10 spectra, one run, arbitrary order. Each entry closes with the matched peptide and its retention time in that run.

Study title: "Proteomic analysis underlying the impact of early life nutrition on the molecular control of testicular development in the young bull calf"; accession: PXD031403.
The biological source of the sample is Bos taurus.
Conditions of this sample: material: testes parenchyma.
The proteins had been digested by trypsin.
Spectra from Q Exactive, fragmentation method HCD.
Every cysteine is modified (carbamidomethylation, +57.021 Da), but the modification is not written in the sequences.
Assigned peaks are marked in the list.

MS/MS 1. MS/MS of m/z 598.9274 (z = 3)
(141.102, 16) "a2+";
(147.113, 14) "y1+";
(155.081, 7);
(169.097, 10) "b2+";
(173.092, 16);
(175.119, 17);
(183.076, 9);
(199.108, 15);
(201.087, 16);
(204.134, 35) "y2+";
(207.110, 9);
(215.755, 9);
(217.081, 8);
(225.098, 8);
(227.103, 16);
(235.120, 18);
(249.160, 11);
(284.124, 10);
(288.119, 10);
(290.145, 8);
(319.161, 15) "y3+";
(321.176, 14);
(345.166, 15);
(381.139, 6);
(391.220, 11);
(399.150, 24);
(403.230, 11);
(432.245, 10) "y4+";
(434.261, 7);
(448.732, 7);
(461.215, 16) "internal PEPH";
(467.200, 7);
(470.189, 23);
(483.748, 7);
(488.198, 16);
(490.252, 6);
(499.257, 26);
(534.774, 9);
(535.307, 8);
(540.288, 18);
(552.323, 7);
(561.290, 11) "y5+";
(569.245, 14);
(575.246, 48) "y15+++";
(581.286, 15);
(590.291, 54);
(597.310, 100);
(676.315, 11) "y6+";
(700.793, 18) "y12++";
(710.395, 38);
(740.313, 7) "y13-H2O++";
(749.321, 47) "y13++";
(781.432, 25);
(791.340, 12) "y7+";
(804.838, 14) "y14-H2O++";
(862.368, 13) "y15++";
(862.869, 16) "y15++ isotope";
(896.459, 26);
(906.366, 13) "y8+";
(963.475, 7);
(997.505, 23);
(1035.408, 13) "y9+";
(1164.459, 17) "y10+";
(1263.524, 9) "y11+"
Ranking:
1) APEPHVEEDDDELDGK (prob. 0.99)
Elution time: 33.3 minutes

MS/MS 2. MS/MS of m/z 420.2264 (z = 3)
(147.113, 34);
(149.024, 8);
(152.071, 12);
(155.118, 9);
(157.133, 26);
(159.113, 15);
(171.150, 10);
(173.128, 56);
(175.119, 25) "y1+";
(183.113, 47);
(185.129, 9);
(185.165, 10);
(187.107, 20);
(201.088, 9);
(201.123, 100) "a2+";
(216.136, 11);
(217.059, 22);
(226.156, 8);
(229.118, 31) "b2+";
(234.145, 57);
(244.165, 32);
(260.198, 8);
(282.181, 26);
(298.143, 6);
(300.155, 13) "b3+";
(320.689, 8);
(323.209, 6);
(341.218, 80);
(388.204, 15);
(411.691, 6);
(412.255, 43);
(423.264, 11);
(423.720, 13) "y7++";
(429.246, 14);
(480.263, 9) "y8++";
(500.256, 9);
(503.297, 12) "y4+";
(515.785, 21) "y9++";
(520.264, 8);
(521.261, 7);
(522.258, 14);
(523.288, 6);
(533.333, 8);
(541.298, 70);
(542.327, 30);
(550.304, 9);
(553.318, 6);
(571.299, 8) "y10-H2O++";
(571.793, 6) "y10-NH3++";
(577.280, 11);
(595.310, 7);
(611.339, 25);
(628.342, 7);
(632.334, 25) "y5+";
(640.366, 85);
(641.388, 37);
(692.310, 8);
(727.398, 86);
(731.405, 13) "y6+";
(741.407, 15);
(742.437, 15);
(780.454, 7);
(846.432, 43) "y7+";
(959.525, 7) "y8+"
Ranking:
1) VEAIDVEEAKR (prob. 0.99)
Likely also present: LSVEAPPK [z=2] - 147.113 y1+; 244.165 y2+; 341.218 y3+; 412.255 y4+; 541.298 y5+; 640.366 y6+; 727.398 y7+
Elution time: 32.7 minutes

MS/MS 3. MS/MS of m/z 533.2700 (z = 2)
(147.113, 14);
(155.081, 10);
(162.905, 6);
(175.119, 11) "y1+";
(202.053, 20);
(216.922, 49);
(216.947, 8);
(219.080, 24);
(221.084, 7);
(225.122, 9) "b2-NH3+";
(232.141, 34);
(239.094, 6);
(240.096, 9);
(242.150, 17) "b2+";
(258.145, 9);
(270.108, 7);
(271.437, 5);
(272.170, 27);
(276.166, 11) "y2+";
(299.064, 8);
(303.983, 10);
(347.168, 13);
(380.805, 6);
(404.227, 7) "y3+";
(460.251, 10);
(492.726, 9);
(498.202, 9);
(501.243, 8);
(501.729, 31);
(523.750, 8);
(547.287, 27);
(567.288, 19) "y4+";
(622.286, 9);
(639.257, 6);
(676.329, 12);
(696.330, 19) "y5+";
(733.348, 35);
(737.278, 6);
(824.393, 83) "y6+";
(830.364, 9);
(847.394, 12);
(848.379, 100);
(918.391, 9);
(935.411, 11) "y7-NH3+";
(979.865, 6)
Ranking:
1) LQQEYQTR (prob. 0.99)
Elution time: 19.2 minutes

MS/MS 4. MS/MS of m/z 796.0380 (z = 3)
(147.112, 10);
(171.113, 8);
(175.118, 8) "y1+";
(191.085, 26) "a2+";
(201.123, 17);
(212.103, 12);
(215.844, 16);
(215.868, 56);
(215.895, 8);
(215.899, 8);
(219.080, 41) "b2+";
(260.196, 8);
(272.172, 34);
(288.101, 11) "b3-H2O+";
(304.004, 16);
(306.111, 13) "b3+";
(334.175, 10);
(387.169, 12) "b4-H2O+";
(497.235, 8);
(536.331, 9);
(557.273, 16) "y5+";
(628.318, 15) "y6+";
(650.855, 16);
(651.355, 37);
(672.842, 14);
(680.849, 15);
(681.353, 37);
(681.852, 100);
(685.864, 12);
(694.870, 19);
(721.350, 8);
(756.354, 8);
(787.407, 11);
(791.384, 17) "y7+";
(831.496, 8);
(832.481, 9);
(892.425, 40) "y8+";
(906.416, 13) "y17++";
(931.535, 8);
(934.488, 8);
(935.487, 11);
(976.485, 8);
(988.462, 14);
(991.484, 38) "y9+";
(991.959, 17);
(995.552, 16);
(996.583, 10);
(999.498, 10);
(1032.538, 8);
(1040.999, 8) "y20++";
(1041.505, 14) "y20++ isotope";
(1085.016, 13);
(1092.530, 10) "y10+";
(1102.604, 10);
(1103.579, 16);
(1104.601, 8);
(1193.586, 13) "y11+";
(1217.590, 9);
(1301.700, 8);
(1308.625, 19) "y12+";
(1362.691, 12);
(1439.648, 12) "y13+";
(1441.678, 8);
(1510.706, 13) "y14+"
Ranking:
1) M[+15.9949]ASVGLSDVAMDTTVTYATSHGR (prob. 0.99)
Elution time: 73.8 minutes

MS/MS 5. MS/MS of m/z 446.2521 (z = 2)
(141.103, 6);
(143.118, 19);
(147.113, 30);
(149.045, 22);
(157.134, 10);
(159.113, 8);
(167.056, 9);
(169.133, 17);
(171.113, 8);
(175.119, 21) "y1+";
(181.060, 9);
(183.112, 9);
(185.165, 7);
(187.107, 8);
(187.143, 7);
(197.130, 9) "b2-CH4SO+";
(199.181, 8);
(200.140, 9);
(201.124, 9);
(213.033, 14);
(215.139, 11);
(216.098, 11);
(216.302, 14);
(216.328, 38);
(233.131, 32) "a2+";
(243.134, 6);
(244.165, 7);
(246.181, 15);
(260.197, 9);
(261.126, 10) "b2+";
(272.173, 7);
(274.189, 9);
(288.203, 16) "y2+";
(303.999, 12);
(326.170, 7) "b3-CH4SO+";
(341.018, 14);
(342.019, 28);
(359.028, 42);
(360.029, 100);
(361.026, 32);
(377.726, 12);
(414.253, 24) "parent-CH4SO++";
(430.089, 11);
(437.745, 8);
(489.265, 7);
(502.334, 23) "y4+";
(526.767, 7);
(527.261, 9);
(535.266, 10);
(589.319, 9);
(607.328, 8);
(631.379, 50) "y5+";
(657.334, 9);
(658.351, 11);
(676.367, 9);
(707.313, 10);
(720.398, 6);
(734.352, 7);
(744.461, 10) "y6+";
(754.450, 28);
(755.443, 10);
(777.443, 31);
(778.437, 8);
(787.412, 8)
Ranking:
1) M[+15.9949]LETILR (prob. 0.95)
Elution time: 50.4 minutes

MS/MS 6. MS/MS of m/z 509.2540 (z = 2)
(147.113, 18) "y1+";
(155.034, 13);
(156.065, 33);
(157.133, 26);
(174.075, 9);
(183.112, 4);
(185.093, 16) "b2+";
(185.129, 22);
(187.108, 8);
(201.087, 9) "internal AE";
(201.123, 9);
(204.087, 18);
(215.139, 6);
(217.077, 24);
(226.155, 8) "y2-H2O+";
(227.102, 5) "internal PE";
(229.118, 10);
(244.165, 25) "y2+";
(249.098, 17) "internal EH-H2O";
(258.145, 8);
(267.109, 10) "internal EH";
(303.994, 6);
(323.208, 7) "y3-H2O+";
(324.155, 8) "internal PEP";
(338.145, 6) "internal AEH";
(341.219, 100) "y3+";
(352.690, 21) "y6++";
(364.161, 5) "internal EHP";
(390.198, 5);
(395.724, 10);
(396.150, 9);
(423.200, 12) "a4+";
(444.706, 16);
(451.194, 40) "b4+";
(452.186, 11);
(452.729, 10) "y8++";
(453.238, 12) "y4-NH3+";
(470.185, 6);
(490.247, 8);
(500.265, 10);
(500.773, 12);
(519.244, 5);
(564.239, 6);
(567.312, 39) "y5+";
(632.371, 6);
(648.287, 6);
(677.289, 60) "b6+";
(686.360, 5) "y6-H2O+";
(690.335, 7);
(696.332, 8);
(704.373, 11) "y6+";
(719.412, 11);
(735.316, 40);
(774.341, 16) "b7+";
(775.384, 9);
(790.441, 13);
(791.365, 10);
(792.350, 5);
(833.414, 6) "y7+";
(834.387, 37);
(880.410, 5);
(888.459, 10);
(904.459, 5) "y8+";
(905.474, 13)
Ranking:
1) [+42.0106]-AAEHPEPPK (prob. 0.99)
Elution time: 22.9 minutes

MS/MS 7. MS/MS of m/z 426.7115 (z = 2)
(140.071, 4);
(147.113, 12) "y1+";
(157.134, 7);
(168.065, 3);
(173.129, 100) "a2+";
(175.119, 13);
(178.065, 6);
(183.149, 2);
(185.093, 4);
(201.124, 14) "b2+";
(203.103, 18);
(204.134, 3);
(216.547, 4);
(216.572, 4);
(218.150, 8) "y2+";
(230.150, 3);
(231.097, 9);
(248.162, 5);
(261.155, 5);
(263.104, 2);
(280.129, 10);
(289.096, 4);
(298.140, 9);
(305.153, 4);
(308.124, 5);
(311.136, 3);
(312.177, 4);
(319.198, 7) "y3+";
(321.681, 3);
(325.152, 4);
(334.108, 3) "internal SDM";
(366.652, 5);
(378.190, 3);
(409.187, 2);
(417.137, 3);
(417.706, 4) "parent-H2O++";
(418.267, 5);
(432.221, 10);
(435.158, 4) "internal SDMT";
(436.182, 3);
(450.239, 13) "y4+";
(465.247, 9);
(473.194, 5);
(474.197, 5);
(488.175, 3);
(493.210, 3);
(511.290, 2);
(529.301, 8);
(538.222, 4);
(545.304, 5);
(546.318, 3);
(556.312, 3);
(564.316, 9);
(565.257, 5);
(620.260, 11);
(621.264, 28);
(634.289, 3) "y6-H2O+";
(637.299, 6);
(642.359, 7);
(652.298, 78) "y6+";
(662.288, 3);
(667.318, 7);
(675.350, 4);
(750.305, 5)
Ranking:
1) SLSDMTAK (prob. 0.99)
Likely also present: AAEHEVPLQER [z=3] - 175.119 y1+; 432.221 y3+; 538.222 b5+; 545.304 y4+; 637.299 b6+; 642.359 y5+
Elution time: 26.3 minutes

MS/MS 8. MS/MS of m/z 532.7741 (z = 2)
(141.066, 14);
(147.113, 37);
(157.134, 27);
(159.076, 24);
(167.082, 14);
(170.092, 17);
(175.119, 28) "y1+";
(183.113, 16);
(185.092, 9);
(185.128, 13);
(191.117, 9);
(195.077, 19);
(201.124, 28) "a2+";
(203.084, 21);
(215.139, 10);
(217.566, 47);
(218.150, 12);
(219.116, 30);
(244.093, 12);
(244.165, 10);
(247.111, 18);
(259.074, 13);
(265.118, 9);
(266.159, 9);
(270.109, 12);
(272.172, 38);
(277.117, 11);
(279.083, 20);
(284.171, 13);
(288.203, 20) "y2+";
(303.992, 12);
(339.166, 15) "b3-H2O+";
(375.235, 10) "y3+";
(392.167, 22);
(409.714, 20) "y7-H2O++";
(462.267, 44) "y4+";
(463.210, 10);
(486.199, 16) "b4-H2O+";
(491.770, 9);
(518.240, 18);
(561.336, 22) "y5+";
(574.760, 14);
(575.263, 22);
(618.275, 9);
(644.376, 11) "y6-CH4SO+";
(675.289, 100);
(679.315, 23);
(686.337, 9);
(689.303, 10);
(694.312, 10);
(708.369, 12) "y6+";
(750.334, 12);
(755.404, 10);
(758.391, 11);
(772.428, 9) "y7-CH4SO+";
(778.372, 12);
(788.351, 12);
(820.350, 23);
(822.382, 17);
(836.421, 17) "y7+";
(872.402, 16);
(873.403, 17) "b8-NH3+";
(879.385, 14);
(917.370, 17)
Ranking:
1) EVQM[+15.9949]VSSLR (prob. 0.99)
Elution time: 28.4 minutes

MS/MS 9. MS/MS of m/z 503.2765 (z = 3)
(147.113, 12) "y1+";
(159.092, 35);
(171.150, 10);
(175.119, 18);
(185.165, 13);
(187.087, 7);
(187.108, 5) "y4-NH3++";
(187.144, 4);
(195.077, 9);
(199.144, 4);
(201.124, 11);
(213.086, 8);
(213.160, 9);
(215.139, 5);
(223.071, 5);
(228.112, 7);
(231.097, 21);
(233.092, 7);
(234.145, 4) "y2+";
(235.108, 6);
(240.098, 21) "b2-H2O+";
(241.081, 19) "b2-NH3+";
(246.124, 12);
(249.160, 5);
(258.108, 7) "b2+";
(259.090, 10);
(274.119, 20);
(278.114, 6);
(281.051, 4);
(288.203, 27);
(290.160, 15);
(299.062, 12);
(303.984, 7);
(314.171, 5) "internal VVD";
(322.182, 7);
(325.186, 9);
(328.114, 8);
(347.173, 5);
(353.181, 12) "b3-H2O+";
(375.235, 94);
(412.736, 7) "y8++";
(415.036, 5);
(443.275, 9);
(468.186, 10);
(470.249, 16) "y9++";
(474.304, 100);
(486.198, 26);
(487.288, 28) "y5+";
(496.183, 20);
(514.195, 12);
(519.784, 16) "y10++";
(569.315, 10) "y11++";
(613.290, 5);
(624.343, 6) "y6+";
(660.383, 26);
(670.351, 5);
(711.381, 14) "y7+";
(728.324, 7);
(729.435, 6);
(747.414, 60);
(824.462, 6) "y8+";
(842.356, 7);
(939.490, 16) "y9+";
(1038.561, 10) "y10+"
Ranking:
1) EQIVVDLSHPGVSK (prob. 0.99)
Elution time: 55.8 minutes

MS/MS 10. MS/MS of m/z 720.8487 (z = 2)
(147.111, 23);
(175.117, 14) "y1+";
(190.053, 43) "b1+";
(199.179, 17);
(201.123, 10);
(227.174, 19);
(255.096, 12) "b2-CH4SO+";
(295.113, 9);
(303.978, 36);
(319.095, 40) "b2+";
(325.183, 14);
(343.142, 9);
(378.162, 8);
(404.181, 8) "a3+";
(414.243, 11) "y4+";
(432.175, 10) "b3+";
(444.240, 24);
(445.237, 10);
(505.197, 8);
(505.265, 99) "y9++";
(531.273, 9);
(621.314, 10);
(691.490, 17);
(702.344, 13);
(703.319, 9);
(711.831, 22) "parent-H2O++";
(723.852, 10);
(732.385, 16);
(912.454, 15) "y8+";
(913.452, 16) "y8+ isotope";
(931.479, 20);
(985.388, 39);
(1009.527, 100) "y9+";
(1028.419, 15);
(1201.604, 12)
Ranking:
1) [+42.0106]-M[+15.9949]EIPPTHYPAAR (prob. 0.95)
Elution time: 46.1 minutes